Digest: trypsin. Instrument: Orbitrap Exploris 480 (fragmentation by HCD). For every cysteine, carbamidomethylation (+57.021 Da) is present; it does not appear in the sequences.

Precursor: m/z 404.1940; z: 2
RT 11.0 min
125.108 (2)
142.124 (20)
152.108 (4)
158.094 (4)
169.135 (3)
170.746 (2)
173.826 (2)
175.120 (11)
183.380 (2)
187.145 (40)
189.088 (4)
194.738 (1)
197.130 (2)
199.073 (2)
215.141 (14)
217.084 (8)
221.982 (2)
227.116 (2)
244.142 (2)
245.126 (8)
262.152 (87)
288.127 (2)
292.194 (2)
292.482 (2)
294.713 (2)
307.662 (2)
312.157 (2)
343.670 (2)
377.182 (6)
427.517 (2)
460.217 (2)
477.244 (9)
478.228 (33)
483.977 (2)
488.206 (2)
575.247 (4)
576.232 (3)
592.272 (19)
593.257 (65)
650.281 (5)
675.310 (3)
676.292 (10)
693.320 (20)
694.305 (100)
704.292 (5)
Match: ITDTN(deam)SR [99%]
Molecular formula: C31H54N10O15
Error: -4.4 ppm
Observed mass: 806.373 Da
Order not fixed by the main ion series: none
Matched peaks: y1-NH3+ at 158.094; y1+ at 175.120; a2+ at 187.145; internal TD-CO at 189.088; b2-H2O+ at 197.130; internal TD-H2O at 199.073; b2+ at 215.141; internal TD at 217.084; y2-H2O+ at 244.142; y2-NH3+ at 245.126; y2+ at 262.152; y5-H2O++ at 288.127; b3-H2O+ at 312.157; y3+ at 377.182; y4-H2O+ at 460.217; y4+ at 478.228; y5-H2O+ at 575.247; y5-NH3+ at 576.232; y5+ at 593.257; y6-H2O+ at 676.292; y6+ at 694.305